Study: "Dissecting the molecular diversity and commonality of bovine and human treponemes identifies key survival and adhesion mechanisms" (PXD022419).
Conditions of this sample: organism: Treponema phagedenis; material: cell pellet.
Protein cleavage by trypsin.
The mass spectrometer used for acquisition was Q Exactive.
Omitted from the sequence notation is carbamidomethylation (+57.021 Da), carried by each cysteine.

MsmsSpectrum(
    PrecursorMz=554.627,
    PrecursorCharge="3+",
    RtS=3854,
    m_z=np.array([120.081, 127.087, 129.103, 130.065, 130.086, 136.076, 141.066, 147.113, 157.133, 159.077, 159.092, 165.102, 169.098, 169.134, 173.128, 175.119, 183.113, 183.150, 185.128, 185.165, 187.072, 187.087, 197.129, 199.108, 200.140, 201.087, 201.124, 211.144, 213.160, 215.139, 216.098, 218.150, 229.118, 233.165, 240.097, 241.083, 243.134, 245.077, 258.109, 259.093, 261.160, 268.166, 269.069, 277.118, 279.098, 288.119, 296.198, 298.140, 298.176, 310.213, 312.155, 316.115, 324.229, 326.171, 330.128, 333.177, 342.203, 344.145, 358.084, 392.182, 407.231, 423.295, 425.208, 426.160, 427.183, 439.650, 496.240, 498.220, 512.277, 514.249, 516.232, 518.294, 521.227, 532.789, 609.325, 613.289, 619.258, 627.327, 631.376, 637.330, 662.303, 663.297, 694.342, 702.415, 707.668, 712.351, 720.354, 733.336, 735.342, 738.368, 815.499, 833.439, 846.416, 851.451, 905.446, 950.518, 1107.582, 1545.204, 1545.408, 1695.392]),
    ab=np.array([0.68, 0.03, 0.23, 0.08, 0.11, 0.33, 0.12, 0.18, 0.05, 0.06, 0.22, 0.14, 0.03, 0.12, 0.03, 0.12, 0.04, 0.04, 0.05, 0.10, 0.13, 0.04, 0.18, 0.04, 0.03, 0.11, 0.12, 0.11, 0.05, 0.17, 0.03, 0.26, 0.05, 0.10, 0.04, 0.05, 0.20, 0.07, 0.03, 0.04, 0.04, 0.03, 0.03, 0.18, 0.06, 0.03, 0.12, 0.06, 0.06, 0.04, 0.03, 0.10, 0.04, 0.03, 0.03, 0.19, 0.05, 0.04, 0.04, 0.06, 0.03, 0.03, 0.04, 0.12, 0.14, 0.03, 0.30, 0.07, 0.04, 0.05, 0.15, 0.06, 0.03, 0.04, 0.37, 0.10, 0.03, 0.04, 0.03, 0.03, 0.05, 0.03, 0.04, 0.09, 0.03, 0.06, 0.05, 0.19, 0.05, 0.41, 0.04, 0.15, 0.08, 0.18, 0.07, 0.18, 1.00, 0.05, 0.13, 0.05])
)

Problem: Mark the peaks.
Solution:
* 147.113 = y1
* 218.150 = y2
* 333.177 = y3
* 496.240 = y4
* 609.325 = y5
* 738.368 = y6
* 851.451 = y7
* 950.518 = y8
* 187.072 = b2
* 316.115 = b3
* 516.232 = b5
* 613.289 = b6
* 712.351 = b7
* 129.103 = y1-H2O
* 130.086 = y1-NH3
* 200.140 = y2-H2O
* 201.124 = y2-NH3
* 720.354 = y6-H2O
* 833.439 = y7-H2O
* 498.220 = b5-H2O
* 694.342 = b7-H2O
* 159.077 = a2
* 288.119 = a3
* 296.198 = int. PVV
* 298.176 = int. VTP
* 342.203 = int. VIE
* 344.145 = int. DEV
* 392.182 = int. IYD
* 521.227 = int. EIYD
* 136.076 = immonium Y

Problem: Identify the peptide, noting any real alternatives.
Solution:
* ADEVTPVVIEIYDAK, probability 99%

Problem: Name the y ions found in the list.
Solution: y1, y2, y3, y4, y5, y6, y7 and y8.

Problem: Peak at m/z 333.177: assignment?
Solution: mz=333.177; ion=y3; description=the last 3 residues (DAK), charge 1+

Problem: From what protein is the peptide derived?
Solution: Bacterial repeat domain-containing protein (FUT82_15420, A0AAE6IWE7, Treponema phagedenis), residues 121 to 135 (not unique: other genes encoding it, 1).

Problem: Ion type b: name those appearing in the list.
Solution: b2, b3, b5, b6 and b7.